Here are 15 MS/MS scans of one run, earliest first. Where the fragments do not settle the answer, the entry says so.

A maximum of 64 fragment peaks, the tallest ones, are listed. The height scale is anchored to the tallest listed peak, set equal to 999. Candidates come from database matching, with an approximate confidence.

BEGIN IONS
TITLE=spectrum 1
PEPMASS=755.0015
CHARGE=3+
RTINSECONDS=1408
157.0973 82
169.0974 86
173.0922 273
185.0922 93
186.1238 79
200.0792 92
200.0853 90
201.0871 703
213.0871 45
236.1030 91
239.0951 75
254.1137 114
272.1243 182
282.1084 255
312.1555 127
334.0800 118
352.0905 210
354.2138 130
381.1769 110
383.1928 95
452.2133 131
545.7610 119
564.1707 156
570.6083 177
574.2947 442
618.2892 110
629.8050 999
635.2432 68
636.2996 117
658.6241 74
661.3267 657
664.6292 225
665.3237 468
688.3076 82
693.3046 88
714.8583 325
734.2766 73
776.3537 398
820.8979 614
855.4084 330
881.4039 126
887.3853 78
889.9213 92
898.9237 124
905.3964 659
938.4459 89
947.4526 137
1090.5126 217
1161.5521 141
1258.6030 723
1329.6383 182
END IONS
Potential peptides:
* AEAPSS[+79.9663]PDVAPAGKEDSPSASGR - very strong
Mass error: +1.1 ppm
Cleavages seen: 12 of 22
From protein: PHD and RING finger domain-containing protein 1 (PHRF1, Q9P1Y6)
Marked peaks: 574.2947 y6, 661.3267 y7 +S, 776.3537 y8 +D, 905.3964 y9 +E, 1090.5126 y11 +GK, 545.7610 y11(2+), 1161.5521 y12 +A, 1258.6030 y13 +P, 629.8050 y13(2+), 1329.6383 y14 +A, 665.3237 y14(2+), 714.8583 y15(2+) +V, 820.8979 y17(2+) +PD, 664.6292 y20(3+) +PSS[+79.9663], 688.3076 y21(3+) +A, 201.0871 b2 +AE, 272.1243 b3 +A, 887.3853 y9-H2O, 855.4084 y18-H3PO4(2+), 898.9237 y19-H3PO4(2+), 947.4526 y20-H3PO4(2+), 254.1137 b3-H2O, 173.0922 a2, 157.0973 int(PS-CO), 169.0974 int(AP), 185.0922 int(PS), 186.1238 int(GK), 213.0871 int(PD), 312.1555 int(PDV), 334.0800 int(PSS[+79.9663]-H2O), 352.0905 int(PSS[+79.9663]), 354.2138 int(PAGK), 383.1928 int(PDVA), 564.1707 int(PSS[+79.9663]PD)

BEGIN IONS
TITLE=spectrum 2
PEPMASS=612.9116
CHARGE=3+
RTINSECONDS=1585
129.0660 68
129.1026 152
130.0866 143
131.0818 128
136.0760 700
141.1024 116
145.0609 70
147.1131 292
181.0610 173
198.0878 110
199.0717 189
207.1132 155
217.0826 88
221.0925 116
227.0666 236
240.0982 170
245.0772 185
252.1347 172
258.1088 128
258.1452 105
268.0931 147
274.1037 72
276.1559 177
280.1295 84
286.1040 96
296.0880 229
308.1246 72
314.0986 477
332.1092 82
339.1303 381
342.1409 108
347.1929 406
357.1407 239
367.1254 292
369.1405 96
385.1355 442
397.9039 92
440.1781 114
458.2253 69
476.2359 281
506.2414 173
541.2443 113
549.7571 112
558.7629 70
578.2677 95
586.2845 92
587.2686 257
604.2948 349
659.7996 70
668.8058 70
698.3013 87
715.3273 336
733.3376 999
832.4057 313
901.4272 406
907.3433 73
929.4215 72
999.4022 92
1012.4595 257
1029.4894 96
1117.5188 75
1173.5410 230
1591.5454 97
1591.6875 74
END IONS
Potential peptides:
* EDSAYGSQS[+79.9663]VEQEAEK - strong
* EDSAYGS[+79.9663]QSVEQEAEK - very weak
Mass error: +1.7 ppm
Cleavages seen: 10 of 15
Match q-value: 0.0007
From protein: Nuclear factor NF-kappa-B p100 subunit (NFKB2, Q00653)
Marked peaks, taking the likeliest candidate: 147.1131 y1 +K, 276.1559 y2 +E, 347.1929 y3 +A, 476.2359 y4 +E, 604.2948 y5 +Q, 733.3376 y6 +E, 832.4057 y7 +V, 999.4022 y8 +S[+79.9663], 245.0772 b2 +ED, 332.1092 b3 +S, 129.1026 y1-H2O, 130.0866 y1-NH3, 258.1452 y2-H2O, 458.2253 y4-H2O, 586.2845 y5-H2O, 587.2686 y5-NH3, 715.3273 y6-H2O, 901.4272 y8-H3PO4, 1029.4894 y9-H3PO4, 558.7629 y10-H3PO4(2+), 1173.5410 y11-H3PO4, 668.8058 y12-H3PO4(2+), 227.0666 b2-H2O, 314.0986 b3-H2O, 385.1355 b4-H2O, 907.3433 b9-H3PO4, 217.0826 a2, 145.0609 int(GS), 221.0925 int(YG), 240.0982 int(EQ-H2O), 258.1088 int(EQ), 274.1037 int(DSA), 308.1246 int(YGS), 136.0760 Imm-Y

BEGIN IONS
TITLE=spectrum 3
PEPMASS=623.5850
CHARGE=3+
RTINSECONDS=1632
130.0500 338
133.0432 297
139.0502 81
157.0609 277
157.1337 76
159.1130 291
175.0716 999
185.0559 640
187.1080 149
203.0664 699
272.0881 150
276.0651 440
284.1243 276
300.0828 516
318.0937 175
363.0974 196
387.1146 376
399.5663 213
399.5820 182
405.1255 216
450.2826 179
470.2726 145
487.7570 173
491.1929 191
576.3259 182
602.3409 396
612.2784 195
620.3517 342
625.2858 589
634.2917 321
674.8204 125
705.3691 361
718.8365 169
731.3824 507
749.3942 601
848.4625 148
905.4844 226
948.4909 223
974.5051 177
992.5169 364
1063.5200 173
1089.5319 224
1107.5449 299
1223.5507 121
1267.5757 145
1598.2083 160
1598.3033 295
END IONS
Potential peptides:
* DSDSVC[+57.0215]DSGVETS[+79.9663]FRK - strong
* DSDSVC[+57.0215]DSGVET[+79.9663]SFRK - very weak
Mass error: +1.9 ppm
Cleavages seen: 4 of 15
From protein: Nuclear factor NF-kappa-B p105 subunit (NFKB1, P19838)
Marked peaks, taking the likeliest candidate: 450.2826 y3 +FRK, 203.0664 b2 +DS, 318.0937 b3 +D, 405.1255 b4 +S, 620.3517 y5-H3PO4, 749.3942 y6-H3PO4, 848.4625 y7-H3PO4, 905.4844 y8-H3PO4, 992.5169 y9-H3PO4, 1107.5449 y10-H3PO4, 1267.5757 y11-H3PO4, 634.2917 y11-H3PO4(2+), 185.0559 b2-H2O, 300.0828 b3-H2O, 387.1146 b4-H2O, 175.0716 a2, 159.1130 int(SV-CO), 187.1080 int(SV), 276.0651 int(C[+57.0215]D), 363.0974 int(C[+57.0215]DS), 133.0432 Imm-C(cam)

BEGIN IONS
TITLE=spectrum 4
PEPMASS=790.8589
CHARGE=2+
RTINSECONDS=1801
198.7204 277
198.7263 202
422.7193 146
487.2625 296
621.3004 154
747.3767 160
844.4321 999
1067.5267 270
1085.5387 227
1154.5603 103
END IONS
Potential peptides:
* AGSIS[+79.9663]PGSPPYPQSR - moderate
* AGSISPGS[+79.9663]PPYPQSR - very weak
From protein: Tensin-2 (TNS2, Q63HR2)
Marked peaks, taking the likeliest candidate: 487.2625 y4, 747.3767 y6 +PY, 844.4321 y7 +P, 422.7193 y7(2+), 1085.5387 y10 +PGS, 1067.5267 y10-H2O, 1154.5603 y11-H3PO4

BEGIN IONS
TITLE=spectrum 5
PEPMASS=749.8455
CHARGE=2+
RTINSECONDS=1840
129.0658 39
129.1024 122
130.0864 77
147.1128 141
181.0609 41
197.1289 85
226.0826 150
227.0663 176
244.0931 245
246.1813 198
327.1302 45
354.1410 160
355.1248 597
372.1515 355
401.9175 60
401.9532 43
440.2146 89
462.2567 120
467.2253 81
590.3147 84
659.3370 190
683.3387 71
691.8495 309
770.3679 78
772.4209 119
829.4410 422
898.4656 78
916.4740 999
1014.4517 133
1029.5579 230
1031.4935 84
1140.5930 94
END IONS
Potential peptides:
* QDQISGLS[+79.9663]QSEVK - very strong
Mass error: +3.5 ppm
Cleavages seen: 7 of 12
From protein: Protein SCAF11 (SCAF11, Q99590)
Marked peaks: 147.1128 y1 +K, 246.1813 y2 +V, 462.2567 y4 +SE, 590.3147 y5 +Q, 1014.4517 y9, 244.0931 b2 +QD, 372.1515 b3 +Q, 129.1024 y1-H2O, 130.0864 y1-NH3, 659.3370 y6-H3PO4, 772.4209 y7-H3PO4, 829.4410 y8-H3PO4, 916.4740 y9-H3PO4, 1029.5579 y10-H3PO4, 226.0826 b2-H2O, 227.0663 b2-NH3, 354.1410 b3-H2O, 355.1248 b3-NH3, 467.2253 b4-H2O

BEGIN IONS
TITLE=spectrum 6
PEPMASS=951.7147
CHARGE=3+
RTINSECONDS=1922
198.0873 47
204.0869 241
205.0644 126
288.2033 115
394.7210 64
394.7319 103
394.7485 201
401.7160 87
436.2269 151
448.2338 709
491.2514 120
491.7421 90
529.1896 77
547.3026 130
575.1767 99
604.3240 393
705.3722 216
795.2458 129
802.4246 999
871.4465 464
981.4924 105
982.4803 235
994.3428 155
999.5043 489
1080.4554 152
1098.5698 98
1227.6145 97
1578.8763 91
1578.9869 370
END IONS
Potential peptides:
* M[+15.9949]GSDGESDQASGTSSDEVQS[+79.9663]PTGVC[+57.0215]LR - very strong
Mass error: +3.8 ppm
Cleavages seen: 9 of 26
From protein: Cyclin-dependent kinase 17 (CDK17, Q00537)
Marked peaks: 288.2033 y2 +LR, 448.2338 y3 +C[+57.0215], 547.3026 y4 +V, 604.3240 y5 +G, 705.3722 y6 +T, 802.4246 y7 +P, 401.7160 y7(2+), 205.0644 b2 +M[+15.9949]G, 795.2458 b8, 994.3428 b10 +QA, 871.4465 y8-H3PO4, 436.2269 y8-H3PO4(2+), 999.5043 y9-H3PO4, 1080.4554 y9-NH3, 1098.5698 y10-H3PO4, 1227.6145 y11-H3PO4, 529.1896 b6-CH4SO, 575.1767 b6-H2O

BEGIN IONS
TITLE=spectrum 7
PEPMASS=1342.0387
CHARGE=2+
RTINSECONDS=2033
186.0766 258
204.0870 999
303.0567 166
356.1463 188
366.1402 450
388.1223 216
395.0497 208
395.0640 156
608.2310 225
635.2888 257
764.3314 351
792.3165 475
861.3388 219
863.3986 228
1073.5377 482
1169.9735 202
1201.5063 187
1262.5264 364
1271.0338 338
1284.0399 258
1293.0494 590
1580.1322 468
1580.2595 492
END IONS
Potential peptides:
* AAPEEHDS[+79.9663]PTEAS[+79.9663]QPIVEEEETK - weak
* AAPEEHDS[+79.9663]PT[+79.9663]EASQPIVEEEETK - very weak
* AAPEEHDSPT[+79.9663]EAS[+79.9663]QPIVEEEETK - very weak
Marked peaks, taking the likeliest candidate: 764.3314 y6, 863.3986 y7 +V, 1073.5377 y9 +PI, 635.2888 b6, 1293.0494 parent-H3PO4(2+), 356.1463 int(PEE), 608.2310 int(PEEHD)

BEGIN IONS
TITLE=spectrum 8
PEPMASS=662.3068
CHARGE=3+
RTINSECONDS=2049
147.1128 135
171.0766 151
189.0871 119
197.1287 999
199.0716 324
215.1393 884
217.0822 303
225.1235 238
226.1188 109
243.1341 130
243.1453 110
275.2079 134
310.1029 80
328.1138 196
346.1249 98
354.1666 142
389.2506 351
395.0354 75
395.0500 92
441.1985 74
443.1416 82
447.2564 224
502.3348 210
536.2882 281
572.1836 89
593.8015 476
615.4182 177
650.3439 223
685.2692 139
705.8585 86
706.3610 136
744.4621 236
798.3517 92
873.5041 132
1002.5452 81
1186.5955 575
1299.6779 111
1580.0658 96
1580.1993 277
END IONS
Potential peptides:
* EIESEIDS[+79.9663]EEELINKK - very strong
Mass error: +3.0 ppm
Cleavages seen: 9 of 15
From protein: DNA replication licensing factor MCM6 (MCM6, Q14566)
Marked peaks: 147.1128 y1 +K, 275.2079 y2 +K, 389.2506 y3 +N, 502.3348 y4 +I, 615.4182 y5 +L, 744.4621 y6 +E, 873.5041 y7 +E, 1002.5452 y8 +E, 243.1341 b2 +EI, 536.2882 y9-H3PO4(2+), 1186.5955 y10-H3PO4, 593.8015 y10-H3PO4(2+), 1299.6779 y11-H3PO4, 650.3439 y11-H3PO4(2+), 225.1235 b2-H2O, 354.1666 b3-H2O, 441.1985 b4-H2O, 798.3517 b7-H2O, 215.1393 a2, 189.0871 int(ES-CO), 199.0716 int(ES-H2O), 217.0822 int(ES), 243.1453 int(NK), 328.1138 int(ESE-H2O), 346.1249 int(ESE)

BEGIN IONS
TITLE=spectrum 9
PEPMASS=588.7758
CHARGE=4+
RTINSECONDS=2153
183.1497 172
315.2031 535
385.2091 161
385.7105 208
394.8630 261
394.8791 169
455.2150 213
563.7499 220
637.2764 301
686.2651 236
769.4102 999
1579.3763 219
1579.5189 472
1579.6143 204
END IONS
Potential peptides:
* SRGPKS[+79.9663]DDDGFEIVPIEDPAK - weak
* S[+79.9663]RGPKSDDDGFEIVPIEDPAK - very weak
Marked peaks, taking the likeliest candidate: 315.2031 y3 +PAK, 769.4102 y7, 385.2091 y7(2+), 686.2651 b12(2+), 637.2764 b12-H3PO4(2+), 455.2150 int(PIED)

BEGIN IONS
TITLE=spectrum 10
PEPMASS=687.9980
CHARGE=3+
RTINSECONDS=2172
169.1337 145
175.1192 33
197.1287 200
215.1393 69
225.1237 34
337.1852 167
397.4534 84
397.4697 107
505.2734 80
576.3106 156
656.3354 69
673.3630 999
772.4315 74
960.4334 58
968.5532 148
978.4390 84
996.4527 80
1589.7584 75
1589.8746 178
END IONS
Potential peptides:
* ELEEVS[+79.9663]PETPVVPATTQR - moderate
* ELEEVSPET[+79.9663]PVVPATTQR - very weak
From protein: Plectin (PLEC, Q15149)
Marked peaks, taking the likeliest candidate: 175.1192 y1 +R, 505.2734 y4 +TTQ, 576.3106 y5 +A, 673.3630 y6 +P, 337.1852 y6(2+), 772.4315 y7 +V, 968.5532 y9 +PV, 656.3354 y6-NH3, 225.1237 b2-H2O, 996.4527 b9-H3PO4, 215.1393 a2, 169.1337 int(PV-CO), 197.1287 int(PV)

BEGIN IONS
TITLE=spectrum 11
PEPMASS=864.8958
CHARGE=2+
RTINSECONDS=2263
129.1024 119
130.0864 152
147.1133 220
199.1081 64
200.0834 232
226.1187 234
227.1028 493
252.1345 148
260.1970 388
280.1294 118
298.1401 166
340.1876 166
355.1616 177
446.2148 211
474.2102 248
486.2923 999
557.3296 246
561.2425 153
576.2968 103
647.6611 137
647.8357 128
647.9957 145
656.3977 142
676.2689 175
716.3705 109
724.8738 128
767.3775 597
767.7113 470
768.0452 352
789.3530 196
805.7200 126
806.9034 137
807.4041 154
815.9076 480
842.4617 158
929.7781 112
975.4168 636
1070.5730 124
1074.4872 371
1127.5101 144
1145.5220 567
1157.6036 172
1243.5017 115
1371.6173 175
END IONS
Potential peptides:
* [+42.0106]-AS[+79.9663]PGHSDLGEVAPEIK - very strong
Mass error: +0.2 ppm
Cleavages seen: 10 of 15
From protein: Isoform 2 of Up-regulator of cell proliferation (URGCP, Q8TCY9-2)
Marked peaks: 147.1133 y1 +K, 260.1970 y2 +I, 486.2923 y4 +PE, 557.3296 y5 +A, 656.3977 y6 +V, 842.4617 y8 +GE, 1070.5730 y10 +DL, 1157.6036 y11 +S, 647.8357 y12(2+) +H, 724.8738 y14(2+) +PG, 1243.5017 b12, 129.1024 y1-H2O, 130.0864 y1-NH3, 280.1294 b3-H3PO4, 474.2102 b5-H3PO4, 561.2425 b6-H3PO4, 676.2689 b7-H3PO4, 789.3530 b8-H3PO4, 975.4168 b10-H3PO4, 1074.4872 b11-H3PO4, 1145.5220 b12-H3PO4, 1371.6173 b14-H3PO4, 815.9076 parent-H3PO4(2+), 199.1081 int(PE-CO), 227.1028 int(PE), 298.1401 int(APE), 340.1876 int(PEI)

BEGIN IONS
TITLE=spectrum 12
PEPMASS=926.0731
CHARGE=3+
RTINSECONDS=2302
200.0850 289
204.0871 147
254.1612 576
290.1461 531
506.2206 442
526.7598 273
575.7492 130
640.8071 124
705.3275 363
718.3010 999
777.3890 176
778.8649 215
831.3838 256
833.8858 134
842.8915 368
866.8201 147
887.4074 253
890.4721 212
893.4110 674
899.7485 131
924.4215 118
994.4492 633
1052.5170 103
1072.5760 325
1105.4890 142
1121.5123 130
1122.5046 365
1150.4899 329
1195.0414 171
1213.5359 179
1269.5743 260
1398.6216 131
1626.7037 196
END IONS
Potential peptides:
* RPS[+79.9663]DRELSEPMEFQYLPDTDDR - weak
* RPSDRELS[+79.9663]EPMEFQYLPDTDDR - very weak
From protein: Transcription factor p65 (RELA, Q04206)
Marked peaks, taking the likeliest candidate: 290.1461 y2 +DR, 506.2206 y4 +TD, 718.3010 y6 +PD, 831.3838 y7 +L, 994.4492 y8 +Y, 1122.5046 y9 +Q, 1269.5743 y10 +F, 1398.6216 y11 +E, 1626.7037 y13 +PM, 254.1612 b2 +RP, 1150.4899 b9, 575.7492 b9(2+), 1105.4890 y9-NH3, 1052.5170 b9-H3PO4, 526.7598 b9-H3PO4(2+), 640.8071 b11-H3PO4(2+), 705.3275 b12-H3PO4(2+), 778.8649 b13-H3PO4(2+), 842.8915 b14-H3PO4(2+), 924.4215 b15-H3PO4(2+), 1195.0414 b20-H3PO4(2+), 893.4110 parent-H3PO4(3+)

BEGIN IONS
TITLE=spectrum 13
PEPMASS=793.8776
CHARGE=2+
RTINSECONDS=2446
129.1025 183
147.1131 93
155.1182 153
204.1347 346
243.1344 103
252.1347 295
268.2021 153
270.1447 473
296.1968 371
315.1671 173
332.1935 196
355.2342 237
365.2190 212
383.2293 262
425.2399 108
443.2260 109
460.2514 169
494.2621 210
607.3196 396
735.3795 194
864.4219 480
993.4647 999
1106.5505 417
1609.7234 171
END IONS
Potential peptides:
* IS[+79.9663]SLLEEQFQQGK - moderate
* ISS[+79.9663]LLEEQFQQGK - very weak
From protein: Small ribosomal subunit protein eS8 (RPS8, P62241)
Marked peaks, taking the likeliest candidate: 147.1131 y1 +K, 204.1347 y2 +G, 332.1935 y3 +Q, 460.2514 y4 +Q, 607.3196 y5 +F, 735.3795 y6 +Q, 864.4219 y7 +E, 993.4647 y8 +E, 1106.5505 y9 +L, 129.1025 y1-H2O, 315.1671 y3-NH3, 443.2260 y4-NH3, 270.1447 b3-H3PO4, 383.2293 b4-H3PO4, 243.1344 int(LE)

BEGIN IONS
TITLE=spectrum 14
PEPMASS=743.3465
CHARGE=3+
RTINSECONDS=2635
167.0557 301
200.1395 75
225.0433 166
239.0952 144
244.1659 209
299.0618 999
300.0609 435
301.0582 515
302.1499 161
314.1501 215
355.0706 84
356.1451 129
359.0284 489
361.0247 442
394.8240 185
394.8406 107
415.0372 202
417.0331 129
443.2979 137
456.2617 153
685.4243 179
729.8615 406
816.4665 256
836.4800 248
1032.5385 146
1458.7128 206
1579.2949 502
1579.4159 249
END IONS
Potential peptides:
* STS[+79.9663]PFGIPEEASEMLEAKPK - weak
* S[+79.9663]TSPFGIPEEASEMLEAKPK - very weak
* ST[+79.9663]SPFGIPEEASEMLEAKPK - very weak
From protein: G-protein coupled receptor-associated sorting protein 2 (GPRASP2, Q96D09)
Marked peaks, taking the likeliest candidate: 244.1659 y2 +PK, 443.2979 y4 +AK, 685.4243 y6 +LE, 816.4665 y7 +M, 1032.5385 y9 +SE, 1458.7128 y13, 729.8615 y13(2+), 302.1499 int(PFG), 356.1451 int(PEE)

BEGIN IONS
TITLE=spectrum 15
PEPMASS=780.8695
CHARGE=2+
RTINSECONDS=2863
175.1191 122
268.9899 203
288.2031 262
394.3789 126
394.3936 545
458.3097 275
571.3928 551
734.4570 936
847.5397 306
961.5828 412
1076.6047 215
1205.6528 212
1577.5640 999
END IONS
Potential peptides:
* TS[+79.9663]SEDNLYLAVLR - weak
* TSS[+79.9663]EDNLYLAVLR - very weak
* T[+79.9663]SSEDNLYLAVLR - very weak
From protein: Isoform 4 of Plectin (PLEC, Q15149-4)
Marked peaks, taking the likeliest candidate: 175.1191 y1 +R, 288.2031 y2 +L, 458.3097 y4 +AV, 571.3928 y5 +L, 734.4570 y6 +Y, 847.5397 y7 +L, 961.5828 y8 +N, 1076.6047 y9 +D, 1205.6528 y10 +E

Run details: Taxon: Homo sapiens. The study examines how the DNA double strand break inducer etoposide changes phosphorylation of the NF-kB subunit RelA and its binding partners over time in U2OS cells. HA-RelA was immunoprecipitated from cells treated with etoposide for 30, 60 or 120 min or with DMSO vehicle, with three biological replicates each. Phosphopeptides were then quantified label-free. Experimental condition: strain: U2OS; material: cells; genotype: stable HA-RelA expression; treatment: etoposide; dose: 50 µM; time: 120 min; medium: DMEM with 10% FBS; extract: anti-HA RelA immunoprecipitation, TiO2 phosphopeptide enrichment. Peptides were produced with trypsin as the protease. Precursors were fragmented using HCD; instrument: Q Exactive HF.